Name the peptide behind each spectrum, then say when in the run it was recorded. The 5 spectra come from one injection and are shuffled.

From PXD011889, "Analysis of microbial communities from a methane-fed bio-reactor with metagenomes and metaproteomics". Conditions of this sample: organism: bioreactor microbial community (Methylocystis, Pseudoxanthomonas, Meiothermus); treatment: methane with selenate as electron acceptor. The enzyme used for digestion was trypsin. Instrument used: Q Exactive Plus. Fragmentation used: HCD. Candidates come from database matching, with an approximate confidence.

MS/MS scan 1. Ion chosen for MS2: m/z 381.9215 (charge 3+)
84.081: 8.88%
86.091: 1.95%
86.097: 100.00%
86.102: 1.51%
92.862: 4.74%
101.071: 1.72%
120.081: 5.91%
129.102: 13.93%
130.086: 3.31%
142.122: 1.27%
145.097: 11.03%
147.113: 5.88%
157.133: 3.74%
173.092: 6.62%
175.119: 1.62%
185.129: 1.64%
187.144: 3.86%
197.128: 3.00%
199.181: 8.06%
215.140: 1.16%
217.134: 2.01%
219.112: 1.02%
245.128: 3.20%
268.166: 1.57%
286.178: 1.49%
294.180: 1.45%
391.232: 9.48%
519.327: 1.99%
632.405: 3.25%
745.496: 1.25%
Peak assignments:
147.113	y_1
294.180	y_2
391.232	y_3
519.327	y_4
632.405	y_5
745.496	y_6
129.102	y_1-H2O
130.086	y_1-NH3
199.181	a_2
145.097	int. TA-CO
157.133	int. AI-CO
173.092	int. TA
185.129	int. AI
187.144	int. IT-CO
197.128	int. IT-H2O
215.140	int. IT
217.134	int. PF-CO
245.128	int. PF
84.081	immonium K-NH3
86.097	immonium L/I
120.081	immonium F
Candidate sequences:
1. IITAIIKPFK [98%]
RT: 33.9 min

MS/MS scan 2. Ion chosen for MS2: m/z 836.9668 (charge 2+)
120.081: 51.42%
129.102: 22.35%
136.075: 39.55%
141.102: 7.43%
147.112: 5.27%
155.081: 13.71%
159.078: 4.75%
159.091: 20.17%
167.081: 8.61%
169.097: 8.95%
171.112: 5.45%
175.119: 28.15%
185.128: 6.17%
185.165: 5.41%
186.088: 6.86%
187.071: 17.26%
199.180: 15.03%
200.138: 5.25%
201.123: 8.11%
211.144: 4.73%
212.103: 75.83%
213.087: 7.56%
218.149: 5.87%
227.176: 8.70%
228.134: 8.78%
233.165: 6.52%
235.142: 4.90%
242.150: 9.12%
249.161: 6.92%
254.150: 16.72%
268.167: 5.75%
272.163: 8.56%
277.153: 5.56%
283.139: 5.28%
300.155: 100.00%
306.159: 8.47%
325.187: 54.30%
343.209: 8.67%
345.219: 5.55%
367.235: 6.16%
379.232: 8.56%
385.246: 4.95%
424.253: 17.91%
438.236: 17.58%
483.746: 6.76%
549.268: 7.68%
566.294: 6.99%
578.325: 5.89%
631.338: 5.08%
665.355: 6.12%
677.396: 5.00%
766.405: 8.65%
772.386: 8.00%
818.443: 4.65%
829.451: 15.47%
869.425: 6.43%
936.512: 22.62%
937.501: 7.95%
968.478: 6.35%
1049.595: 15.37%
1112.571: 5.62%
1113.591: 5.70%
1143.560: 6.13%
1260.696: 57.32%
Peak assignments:
147.112	y_1
218.149	y_2
438.236	y_4
566.294	y_5
665.355	y_6
766.405	y_7
936.512	y_9
1049.595	y_10
1260.696	y_12
187.071	b_2
300.155	b_3
129.102	y_1-H2O
200.138	y_2-H2O
201.123	y_2-NH3
549.268	y_5-NH3
159.078	a_2
272.163	a_3
325.187	int. IPN
385.246	int. LVAT
424.253	int. PNLV
136.075	immonium Y
Candidate sequences:
1. ADLIPNLVATVQGYAK [99%]
RT: 53.0 min

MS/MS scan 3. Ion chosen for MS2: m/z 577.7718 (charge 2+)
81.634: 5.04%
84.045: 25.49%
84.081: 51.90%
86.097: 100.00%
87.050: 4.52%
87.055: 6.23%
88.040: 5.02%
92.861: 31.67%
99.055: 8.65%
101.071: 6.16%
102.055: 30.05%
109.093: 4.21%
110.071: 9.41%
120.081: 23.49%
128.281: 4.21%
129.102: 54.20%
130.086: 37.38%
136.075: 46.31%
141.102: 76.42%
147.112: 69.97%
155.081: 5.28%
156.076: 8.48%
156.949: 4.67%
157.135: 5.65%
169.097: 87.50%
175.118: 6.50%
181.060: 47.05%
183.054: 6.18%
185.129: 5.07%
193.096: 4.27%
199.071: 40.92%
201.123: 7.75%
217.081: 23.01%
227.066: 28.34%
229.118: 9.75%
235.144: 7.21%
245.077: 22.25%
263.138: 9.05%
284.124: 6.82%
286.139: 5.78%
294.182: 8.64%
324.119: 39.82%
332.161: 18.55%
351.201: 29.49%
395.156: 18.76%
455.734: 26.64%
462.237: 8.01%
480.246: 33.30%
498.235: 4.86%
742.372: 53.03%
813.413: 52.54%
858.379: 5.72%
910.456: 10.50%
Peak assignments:
147.112	y_1
294.182	y_2
351.201	y_3
480.246	y_4
742.372	y_6
813.413	y_7
910.456	y_8
455.734	y_8++
245.077	b_2
129.102	y_1-H2O
130.086	y_1-NH3
462.237	y_4-H2O
227.066	b_2-H2O
324.119	b_3-H2O
395.156	b_4-H2O
102.055	a_1
217.081	a_2
141.102	int. PA-CO
169.097	int. PA
201.123	int. VE-CO
229.118	int. VE
235.144	int. YV-CO
263.138	int. YV
284.124	int. DPA
286.139	int. VEG
332.161	int. PAY
84.045	immonium E-H2O
84.081	immonium K-NH3
88.040	immonium D
120.081	immonium F
136.075	immonium Y
Candidate sequences:
1. EDPAYVEGFK [99%]
RT: 27.7 min

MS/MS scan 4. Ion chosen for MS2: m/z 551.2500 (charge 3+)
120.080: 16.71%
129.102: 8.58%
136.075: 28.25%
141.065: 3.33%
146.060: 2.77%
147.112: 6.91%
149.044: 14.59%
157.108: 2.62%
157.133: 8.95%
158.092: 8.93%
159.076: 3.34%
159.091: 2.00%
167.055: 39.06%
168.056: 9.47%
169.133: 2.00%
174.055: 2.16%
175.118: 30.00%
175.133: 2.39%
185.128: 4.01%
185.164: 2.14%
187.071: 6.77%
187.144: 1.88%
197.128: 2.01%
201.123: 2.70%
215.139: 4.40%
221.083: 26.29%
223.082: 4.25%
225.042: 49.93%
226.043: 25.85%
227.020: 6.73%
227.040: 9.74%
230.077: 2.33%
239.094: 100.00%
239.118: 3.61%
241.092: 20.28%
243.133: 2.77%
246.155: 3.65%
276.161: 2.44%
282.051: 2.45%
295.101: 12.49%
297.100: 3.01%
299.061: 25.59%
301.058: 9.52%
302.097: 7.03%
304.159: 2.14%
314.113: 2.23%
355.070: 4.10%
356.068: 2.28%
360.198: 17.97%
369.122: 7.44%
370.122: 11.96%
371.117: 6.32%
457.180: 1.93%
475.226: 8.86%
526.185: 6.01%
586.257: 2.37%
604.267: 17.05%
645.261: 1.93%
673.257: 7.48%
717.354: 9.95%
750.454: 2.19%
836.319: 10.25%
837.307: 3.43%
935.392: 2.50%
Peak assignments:
175.118	y_1
246.155	y_2
360.198	y_3
475.226	y_4
604.267	y_5
717.354	y_6
526.185	b_5
673.257	b_6
836.319	b_7
935.392	b_8
157.108	y_1-H2O
158.092	y_1-NH3
586.257	y_5-H2O
645.261	a_6
457.180	int. DHGF
120.080	immonium F
136.075	immonium Y
Candidate sequences:
1. TDDHGFYVLEDNAR [99%]
RT: 32.2 min

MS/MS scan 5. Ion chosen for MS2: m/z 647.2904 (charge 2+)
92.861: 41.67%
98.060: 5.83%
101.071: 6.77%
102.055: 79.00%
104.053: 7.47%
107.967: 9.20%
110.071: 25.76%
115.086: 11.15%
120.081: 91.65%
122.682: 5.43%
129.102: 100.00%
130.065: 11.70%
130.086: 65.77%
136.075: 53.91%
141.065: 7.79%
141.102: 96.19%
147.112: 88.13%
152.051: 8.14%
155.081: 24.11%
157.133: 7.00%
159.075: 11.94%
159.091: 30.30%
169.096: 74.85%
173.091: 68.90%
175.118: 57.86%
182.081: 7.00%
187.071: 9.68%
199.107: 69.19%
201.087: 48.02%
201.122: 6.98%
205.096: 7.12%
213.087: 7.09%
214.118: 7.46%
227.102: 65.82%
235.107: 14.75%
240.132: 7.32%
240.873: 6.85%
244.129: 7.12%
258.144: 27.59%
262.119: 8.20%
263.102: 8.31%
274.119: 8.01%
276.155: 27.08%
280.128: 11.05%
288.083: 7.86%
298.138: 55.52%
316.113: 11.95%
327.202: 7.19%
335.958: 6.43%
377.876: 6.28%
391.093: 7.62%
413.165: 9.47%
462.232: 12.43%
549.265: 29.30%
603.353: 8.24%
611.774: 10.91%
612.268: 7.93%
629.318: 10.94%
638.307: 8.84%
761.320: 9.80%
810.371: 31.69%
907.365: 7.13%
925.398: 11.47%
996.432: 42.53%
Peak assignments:
147.112	y_1
276.155	y_2
462.232	y_3
549.265	y_4
810.371	y_7
925.398	y_8
996.432	y_9
611.774	y_11++
169.096	b_2
298.138	b_3
129.102	y_1-H2O
130.086	y_1-NH3
258.144	y_2-H2O
280.128	b_3-H2O
141.102	a_2
159.075	int. AD-CO
173.091	int. EA-CO
187.071	int. AD
199.107	int. PE-CO
201.087	int. EA
205.096	int. GF
227.102	int. PE
235.107	int. FS
262.119	int. GGF
274.119	int. SW
316.113	int. EAD
413.165	int. PEAD
102.055	immonium E
120.081	immonium F
159.091	immonium W
Candidate sequences:
1. APEADGGFSWEK [99%]
RT: 30.1 min